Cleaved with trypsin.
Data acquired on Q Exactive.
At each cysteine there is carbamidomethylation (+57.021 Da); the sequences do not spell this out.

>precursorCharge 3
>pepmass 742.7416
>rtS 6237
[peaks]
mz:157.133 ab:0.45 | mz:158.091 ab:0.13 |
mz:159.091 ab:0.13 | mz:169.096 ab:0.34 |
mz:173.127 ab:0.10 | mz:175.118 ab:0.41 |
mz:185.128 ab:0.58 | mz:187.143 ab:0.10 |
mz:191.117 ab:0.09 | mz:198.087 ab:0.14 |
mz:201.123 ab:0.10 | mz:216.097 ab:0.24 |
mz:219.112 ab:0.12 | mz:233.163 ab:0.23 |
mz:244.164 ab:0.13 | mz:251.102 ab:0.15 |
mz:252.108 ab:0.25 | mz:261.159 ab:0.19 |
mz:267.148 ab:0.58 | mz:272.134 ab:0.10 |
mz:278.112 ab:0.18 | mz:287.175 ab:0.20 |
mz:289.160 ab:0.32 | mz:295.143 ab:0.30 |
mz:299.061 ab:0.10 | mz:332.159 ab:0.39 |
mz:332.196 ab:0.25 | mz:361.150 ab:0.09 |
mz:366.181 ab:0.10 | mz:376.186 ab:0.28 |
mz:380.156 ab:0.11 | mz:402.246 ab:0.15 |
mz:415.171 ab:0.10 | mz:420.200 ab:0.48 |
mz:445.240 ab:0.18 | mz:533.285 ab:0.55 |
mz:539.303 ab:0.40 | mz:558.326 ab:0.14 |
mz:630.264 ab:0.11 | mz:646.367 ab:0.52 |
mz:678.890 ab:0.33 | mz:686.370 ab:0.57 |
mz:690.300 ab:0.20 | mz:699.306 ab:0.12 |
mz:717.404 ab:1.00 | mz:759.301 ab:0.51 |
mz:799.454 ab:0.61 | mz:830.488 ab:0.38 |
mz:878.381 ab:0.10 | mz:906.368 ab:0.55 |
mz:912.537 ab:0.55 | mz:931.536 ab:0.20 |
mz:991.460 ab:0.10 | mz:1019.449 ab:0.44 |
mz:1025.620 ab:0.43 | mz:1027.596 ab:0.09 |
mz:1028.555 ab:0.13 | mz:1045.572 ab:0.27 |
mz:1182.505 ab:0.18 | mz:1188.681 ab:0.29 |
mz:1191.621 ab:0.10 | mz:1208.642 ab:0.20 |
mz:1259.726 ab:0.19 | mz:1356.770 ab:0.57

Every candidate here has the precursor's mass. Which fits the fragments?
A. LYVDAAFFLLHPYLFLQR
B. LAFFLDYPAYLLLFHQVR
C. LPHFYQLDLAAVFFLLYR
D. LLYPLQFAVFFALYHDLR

B = LAFFLDYPAYLLLFHQVR.

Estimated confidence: high
Identified fragments:
157.133: a2
158.091: y1-NH3
175.118: y1
185.128: b2
332.159: int. YPA
332.196: b3
366.181: int. AFF
376.186: int. FLD
402.246: y3
445.240: int. PAYL
539.303: y4
558.326: int. PAYLL
678.890: y11 2+
686.370: y5
799.454: y6
912.537: y7
1025.620: y8
1188.681: y9
1259.726: y10
1356.770: y11
Another precursor seems to contribute: HNYSQEFLYNTLAILMGGR, charge 3, m/z 743.04; its peaks: b2 252.108, y3 289.160, b3 415.171, y4 420.200, y5 533.285, b5 630.264, y6 646.367, y7 717.404, b6 759.301, y8 830.488, b7 906.368, y9 931.536, b8 1019.449, y10 1045.572, y11 1208.642